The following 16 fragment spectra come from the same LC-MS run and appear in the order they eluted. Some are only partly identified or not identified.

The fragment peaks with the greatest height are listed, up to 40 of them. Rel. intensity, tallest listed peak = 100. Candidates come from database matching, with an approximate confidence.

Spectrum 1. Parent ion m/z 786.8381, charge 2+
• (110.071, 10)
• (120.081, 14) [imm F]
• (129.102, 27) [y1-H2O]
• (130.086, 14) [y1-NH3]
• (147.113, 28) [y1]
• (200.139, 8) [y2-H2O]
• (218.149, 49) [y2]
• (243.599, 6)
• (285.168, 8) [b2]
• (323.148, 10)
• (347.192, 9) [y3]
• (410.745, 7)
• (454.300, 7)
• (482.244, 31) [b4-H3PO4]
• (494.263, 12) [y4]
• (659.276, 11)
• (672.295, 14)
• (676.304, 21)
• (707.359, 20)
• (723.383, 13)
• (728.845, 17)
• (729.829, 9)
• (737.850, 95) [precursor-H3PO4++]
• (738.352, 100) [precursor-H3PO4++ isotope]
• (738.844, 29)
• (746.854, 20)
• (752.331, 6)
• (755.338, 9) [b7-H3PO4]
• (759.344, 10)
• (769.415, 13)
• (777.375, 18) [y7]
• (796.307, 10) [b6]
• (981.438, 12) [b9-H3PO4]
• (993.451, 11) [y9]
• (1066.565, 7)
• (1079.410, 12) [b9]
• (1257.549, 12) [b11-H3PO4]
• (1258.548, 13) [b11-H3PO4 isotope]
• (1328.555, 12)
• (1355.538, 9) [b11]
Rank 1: RQNT(ph)SEGPEFEAK (fairly high)
PTMs: phosphorylation on T4

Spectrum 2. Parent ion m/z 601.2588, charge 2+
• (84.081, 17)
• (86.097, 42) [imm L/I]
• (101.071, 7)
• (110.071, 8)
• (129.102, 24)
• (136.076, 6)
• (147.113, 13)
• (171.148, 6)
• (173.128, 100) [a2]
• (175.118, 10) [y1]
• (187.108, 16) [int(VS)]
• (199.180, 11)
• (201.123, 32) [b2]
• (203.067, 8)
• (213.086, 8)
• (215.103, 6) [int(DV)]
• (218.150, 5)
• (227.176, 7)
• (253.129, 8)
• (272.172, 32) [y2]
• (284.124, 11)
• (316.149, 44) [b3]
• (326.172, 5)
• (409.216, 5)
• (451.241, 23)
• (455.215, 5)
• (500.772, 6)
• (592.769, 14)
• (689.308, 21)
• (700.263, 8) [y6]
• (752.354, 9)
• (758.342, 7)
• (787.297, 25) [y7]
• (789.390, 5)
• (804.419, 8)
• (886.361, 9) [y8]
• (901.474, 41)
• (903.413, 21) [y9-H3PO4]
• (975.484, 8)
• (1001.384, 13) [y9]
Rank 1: SIDVSSSSS(ph)PR (low); or SIDVSS(ph)SSSPR (very low); or SIDVSSS(ph)SSPR (very low); or SIDVSSSS(ph)SPR (very low)

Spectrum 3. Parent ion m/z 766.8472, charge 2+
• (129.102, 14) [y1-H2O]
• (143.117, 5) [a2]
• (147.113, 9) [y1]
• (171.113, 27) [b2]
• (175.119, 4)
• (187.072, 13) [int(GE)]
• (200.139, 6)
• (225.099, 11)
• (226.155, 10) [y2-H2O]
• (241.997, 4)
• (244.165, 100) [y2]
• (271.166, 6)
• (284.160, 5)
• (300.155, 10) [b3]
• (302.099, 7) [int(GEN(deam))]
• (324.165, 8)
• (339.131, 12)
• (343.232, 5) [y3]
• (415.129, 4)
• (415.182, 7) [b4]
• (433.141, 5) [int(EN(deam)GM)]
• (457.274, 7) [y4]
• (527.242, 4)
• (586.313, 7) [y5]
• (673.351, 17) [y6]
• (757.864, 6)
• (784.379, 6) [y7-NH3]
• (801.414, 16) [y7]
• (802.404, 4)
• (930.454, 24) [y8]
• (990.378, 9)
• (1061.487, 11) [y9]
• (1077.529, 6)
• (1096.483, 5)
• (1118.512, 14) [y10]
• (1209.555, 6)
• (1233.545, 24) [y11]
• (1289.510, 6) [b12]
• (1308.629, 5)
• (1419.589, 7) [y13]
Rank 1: LGEN(deam)GMEQSENVPK (high)
PTMs: deamidation on N4

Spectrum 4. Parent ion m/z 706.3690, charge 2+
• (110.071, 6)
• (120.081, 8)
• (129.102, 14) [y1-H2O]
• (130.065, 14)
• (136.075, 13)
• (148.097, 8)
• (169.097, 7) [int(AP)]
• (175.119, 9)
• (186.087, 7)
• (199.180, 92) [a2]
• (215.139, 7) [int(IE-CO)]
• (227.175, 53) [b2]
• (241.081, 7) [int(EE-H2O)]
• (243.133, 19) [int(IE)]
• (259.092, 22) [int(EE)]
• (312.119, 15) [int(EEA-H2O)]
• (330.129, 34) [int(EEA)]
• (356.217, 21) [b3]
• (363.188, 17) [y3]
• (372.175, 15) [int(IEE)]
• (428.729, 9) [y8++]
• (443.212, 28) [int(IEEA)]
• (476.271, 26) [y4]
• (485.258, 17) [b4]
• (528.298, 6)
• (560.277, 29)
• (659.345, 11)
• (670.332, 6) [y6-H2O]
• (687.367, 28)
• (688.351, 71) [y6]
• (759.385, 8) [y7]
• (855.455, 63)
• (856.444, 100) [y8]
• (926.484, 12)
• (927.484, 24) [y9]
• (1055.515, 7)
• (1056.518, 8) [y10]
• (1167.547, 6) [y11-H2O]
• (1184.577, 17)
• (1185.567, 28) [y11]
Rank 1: IIEEAPAPN(deam)ISEK (high)
PTMs: deamidation on N9

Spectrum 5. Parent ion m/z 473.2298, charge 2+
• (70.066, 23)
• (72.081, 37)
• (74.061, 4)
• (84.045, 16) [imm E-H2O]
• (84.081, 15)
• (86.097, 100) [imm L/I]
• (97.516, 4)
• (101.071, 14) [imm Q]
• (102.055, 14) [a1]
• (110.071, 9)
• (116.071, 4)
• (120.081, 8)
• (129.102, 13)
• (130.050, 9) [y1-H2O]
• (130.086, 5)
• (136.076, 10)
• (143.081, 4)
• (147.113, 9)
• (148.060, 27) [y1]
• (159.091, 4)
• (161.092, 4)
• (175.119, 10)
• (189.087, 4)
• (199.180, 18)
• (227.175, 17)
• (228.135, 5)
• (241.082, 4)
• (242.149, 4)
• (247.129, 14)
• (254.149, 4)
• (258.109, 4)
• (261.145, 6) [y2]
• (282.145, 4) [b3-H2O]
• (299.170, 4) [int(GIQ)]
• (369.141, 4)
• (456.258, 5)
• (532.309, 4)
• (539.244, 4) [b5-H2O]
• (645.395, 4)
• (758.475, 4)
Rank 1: EGIQEQLE (very low)

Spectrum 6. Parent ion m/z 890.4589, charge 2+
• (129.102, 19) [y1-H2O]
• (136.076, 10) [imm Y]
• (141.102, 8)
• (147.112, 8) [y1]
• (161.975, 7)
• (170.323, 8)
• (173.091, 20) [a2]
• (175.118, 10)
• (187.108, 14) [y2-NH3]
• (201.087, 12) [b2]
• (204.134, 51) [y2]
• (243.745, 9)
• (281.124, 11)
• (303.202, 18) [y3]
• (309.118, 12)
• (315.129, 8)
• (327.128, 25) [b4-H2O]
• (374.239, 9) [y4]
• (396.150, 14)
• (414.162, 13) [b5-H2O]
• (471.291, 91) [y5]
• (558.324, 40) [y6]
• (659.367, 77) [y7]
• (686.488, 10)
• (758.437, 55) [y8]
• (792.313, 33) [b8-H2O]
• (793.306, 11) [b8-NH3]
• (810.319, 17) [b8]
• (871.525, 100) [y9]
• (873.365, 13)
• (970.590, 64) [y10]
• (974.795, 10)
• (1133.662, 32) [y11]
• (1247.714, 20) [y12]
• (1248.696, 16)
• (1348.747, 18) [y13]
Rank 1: EASGSTNYVLVTSPAVGK (high)
PTMs: none

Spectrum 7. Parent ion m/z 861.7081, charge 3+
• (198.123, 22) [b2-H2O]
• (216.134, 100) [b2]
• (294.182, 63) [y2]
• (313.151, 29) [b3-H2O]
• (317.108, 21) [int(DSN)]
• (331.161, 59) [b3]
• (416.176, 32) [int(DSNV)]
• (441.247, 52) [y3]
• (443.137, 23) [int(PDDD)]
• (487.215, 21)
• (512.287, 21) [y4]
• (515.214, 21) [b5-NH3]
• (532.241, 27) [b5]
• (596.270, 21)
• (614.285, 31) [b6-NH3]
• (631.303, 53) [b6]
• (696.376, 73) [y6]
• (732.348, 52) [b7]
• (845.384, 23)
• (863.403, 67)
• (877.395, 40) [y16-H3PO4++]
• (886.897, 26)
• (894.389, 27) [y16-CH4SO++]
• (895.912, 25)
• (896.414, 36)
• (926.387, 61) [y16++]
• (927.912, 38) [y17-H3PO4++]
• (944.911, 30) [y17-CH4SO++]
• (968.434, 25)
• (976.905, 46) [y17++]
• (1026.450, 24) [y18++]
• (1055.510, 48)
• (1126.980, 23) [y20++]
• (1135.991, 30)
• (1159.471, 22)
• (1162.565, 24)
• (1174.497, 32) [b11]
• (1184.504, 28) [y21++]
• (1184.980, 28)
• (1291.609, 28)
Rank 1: SKDSNVTPDDDVSGM(ox)RS(ph)PSAFFK (medium); or SKDSNVTPDDDVS(ph)GM(ox)RSPSAFFK (very low)

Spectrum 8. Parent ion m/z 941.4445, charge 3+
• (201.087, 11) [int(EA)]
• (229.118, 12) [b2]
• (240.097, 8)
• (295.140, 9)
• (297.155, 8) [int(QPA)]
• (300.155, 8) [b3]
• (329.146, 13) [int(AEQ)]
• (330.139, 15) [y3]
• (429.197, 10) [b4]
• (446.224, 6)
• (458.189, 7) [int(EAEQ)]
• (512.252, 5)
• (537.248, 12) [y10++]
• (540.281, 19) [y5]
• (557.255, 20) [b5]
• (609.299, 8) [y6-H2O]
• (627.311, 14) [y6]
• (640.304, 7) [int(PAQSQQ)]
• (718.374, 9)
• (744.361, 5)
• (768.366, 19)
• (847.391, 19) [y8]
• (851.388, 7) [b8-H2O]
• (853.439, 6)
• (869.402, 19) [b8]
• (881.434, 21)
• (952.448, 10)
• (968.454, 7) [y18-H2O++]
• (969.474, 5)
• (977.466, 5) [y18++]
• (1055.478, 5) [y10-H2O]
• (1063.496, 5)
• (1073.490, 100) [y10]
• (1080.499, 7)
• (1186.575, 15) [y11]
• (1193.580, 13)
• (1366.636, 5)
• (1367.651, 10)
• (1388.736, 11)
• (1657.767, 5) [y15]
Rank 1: VEAEQPSQPAQSQQQLPEGYSPIHSS (fairly high)
PTMs: none | Species: Arabidopsis thaliana

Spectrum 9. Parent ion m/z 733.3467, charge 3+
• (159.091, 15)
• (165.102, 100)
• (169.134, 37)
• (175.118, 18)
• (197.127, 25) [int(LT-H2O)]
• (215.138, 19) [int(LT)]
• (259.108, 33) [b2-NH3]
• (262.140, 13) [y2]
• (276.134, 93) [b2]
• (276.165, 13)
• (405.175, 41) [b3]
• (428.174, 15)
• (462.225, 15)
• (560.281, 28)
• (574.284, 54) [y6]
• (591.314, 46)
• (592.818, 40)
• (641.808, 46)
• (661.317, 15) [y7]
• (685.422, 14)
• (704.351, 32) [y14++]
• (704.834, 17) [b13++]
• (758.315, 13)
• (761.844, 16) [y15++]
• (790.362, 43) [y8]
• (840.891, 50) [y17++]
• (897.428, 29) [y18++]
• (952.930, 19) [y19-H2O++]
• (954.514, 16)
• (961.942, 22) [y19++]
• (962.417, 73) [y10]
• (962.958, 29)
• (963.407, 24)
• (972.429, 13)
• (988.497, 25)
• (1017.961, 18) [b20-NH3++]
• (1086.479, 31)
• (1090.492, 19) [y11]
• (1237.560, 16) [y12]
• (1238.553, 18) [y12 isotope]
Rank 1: FQELTGN(deam)GIFKGDESPGSADK (medium)

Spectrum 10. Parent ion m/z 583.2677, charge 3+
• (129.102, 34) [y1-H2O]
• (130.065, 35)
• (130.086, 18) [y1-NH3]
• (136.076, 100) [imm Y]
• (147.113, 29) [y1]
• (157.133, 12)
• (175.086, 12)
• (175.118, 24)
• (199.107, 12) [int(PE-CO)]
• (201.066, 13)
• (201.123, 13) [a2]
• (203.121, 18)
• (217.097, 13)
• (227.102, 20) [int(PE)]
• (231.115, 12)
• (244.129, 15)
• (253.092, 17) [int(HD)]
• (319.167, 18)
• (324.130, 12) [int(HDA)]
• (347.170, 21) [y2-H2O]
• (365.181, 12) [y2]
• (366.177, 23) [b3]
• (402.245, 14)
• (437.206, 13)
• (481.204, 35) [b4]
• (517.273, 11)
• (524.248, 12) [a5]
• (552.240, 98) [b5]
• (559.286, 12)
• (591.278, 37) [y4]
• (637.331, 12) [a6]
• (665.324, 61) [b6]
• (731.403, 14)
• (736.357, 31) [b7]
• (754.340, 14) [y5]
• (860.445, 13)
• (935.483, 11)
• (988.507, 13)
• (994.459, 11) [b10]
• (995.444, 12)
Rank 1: DLHDAIASGNYPEW(diox)K (fairly high)
PTMs: dioxidation on W14

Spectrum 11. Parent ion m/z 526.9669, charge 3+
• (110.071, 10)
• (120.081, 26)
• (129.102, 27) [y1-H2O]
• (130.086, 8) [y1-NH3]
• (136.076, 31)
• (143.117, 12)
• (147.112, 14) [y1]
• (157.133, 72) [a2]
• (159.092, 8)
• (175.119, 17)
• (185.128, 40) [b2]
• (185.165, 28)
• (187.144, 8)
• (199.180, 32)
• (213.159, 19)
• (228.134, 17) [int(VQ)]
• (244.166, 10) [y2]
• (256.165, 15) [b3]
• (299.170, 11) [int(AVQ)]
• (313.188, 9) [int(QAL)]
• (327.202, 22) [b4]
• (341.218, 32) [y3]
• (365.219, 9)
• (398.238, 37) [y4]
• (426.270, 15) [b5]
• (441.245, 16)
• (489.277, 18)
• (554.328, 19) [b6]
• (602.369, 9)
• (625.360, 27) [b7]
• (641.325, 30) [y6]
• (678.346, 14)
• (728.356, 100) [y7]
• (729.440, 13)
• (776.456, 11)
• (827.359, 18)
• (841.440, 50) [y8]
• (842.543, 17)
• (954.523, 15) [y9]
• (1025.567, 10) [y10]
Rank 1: ALAAVQALLSN(deam)QGPPK (fairly high); or ALAAVQALLSNQ(deam)GPPK (very low)
PTMs: deamidation on N11

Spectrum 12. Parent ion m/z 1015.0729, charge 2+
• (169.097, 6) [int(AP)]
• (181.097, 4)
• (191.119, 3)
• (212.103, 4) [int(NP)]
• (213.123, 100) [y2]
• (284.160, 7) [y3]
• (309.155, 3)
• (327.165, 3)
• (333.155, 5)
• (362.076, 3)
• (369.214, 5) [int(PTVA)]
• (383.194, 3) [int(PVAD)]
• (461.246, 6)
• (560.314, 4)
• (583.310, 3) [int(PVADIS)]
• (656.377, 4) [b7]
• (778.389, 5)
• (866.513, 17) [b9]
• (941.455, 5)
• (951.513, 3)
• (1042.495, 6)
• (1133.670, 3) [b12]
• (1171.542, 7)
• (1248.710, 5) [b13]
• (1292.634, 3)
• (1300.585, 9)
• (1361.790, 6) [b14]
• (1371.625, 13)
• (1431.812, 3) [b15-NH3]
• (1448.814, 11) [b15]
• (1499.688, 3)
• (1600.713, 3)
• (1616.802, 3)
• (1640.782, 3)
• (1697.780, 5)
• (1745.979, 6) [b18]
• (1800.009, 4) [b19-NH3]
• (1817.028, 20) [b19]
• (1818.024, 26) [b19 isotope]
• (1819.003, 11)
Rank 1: KIGAATNPIPVADISPTVAPP (fairly high)
PTMs: none

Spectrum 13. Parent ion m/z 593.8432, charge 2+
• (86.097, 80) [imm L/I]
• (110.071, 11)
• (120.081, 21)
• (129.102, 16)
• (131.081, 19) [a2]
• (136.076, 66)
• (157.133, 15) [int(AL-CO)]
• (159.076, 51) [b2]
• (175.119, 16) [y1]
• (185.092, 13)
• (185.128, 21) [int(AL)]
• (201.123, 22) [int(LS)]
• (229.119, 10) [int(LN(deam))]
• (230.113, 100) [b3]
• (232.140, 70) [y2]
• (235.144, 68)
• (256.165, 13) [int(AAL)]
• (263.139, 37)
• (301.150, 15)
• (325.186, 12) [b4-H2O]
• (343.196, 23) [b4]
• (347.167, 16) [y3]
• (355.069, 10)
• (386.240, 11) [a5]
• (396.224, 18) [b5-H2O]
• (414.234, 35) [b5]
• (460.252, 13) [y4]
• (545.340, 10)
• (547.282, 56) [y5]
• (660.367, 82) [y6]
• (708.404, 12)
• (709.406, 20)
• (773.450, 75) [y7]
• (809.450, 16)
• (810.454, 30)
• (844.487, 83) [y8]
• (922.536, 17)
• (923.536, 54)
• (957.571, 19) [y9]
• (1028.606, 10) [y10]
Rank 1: SAALAILSLN(deam)GR (high)
PTMs: deamidation on N10

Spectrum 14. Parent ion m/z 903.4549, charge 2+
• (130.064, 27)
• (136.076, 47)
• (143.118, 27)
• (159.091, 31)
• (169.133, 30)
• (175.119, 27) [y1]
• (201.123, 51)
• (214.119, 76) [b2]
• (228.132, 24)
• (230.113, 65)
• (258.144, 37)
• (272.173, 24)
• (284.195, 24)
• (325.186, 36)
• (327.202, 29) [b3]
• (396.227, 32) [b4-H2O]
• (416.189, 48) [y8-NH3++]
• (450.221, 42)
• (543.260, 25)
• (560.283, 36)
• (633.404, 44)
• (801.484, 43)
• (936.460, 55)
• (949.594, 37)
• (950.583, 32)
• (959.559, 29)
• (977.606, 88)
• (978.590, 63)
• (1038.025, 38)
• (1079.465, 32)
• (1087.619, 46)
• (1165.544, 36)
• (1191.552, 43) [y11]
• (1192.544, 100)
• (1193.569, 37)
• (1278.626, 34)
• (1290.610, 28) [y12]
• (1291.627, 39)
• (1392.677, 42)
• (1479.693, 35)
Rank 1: VNLSTVLDDEITSGADR at M+1 (medium)

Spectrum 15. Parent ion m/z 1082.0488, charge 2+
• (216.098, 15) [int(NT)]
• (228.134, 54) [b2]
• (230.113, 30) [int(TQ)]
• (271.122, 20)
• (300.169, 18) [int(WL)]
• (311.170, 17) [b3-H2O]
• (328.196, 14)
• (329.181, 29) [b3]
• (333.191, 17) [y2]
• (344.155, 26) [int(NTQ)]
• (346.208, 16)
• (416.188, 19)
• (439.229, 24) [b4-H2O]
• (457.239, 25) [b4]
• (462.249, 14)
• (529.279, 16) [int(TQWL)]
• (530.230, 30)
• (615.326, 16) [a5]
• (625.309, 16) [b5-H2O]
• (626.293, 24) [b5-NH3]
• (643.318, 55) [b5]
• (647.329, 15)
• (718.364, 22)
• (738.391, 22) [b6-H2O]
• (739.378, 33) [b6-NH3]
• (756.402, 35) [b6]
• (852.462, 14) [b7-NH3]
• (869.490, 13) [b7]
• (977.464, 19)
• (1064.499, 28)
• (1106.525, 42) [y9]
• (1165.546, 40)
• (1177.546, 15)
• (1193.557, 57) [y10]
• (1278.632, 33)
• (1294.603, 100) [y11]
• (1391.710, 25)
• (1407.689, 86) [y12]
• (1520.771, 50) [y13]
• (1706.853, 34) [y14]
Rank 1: INTQWLLTSWTTEANAWK (medium)

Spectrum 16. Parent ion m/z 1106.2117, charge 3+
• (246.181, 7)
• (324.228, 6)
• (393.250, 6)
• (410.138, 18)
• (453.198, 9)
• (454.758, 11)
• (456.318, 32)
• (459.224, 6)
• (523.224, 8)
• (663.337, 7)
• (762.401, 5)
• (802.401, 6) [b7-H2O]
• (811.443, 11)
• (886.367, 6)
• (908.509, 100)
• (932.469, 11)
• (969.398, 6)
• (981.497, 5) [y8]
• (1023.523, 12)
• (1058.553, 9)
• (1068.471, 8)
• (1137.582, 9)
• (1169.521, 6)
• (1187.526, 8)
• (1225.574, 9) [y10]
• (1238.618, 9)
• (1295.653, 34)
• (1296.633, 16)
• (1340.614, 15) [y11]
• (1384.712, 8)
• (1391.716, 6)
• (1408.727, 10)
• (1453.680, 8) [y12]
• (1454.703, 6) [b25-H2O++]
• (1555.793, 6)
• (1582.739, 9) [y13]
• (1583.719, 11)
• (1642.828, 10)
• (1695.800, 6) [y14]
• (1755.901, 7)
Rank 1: KKDFETAIQHYSTAIEIDDEDISYLTNR at M+1 (low)

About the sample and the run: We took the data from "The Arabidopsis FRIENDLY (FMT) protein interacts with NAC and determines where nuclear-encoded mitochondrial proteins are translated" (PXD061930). The sample was taken from Arabidopsis thaliana. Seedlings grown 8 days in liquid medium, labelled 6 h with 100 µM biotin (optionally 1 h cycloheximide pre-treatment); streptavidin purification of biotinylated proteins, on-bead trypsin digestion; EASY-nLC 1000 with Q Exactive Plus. Sample conditions: material: seedlings; time: 8 days growth, 6 h biotin labelling; medium: liquid medium; extract: streptavidin-purified biotinylated proteins, on-bead trypsin digest. The peptides result from digestion with trypsin. MS used: Q Exactive Plus.